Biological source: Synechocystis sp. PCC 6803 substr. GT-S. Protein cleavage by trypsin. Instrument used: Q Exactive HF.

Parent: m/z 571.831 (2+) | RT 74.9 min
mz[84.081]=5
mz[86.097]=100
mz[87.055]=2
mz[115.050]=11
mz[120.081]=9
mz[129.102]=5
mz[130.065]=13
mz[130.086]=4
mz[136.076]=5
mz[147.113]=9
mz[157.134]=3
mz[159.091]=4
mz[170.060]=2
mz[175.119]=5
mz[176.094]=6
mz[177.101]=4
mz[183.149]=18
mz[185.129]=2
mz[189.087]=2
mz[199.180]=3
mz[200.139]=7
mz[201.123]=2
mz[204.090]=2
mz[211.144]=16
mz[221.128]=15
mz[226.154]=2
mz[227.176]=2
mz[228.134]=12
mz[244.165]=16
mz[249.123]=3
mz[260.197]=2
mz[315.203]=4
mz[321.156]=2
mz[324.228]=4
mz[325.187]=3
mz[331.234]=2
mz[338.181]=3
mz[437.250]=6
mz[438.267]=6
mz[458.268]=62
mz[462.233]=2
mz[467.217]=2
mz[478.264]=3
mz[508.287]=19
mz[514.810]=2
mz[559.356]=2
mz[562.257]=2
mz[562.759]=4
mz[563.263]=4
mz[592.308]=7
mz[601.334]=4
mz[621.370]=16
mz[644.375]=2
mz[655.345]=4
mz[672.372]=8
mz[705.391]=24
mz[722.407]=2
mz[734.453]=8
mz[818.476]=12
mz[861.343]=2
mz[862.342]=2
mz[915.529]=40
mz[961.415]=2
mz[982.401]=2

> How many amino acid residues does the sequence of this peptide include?
10 residues in total.

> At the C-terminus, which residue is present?
Lysine (K).

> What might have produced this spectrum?
(+43.01)-ALPLLNYAPK - strong

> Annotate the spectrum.
84.08 = Imm-K-NH3, 86.10 = Imm-L/I, 87.06 = a1, 115.05 = b1, 129.10 = y1-H2O, 130.09 = y1-NH3, 136.08 = Imm-Y, 147.11 = y1, 183.15 = LP-CO internal, 199.18 = LL-CO internal, 200.14 = a2, 211.14 = LP internal, 226.15 = y2-H2O, 227.18 = LL internal, 228.13 = b2, 244.17 = y2, 315.20 = y3, 324.23 = LPL internal, 325.19 = b3, 438.27 = b4, 458.27 = y8++, 462.23 = LNYA internal, 478.26 = y4, 514.81 = y9++, 592.31 = y5, 601.33 = PLLNY internal, 672.37 = PLLNYA internal, 705.39 = y6, 818.48 = y7, 915.53 = y8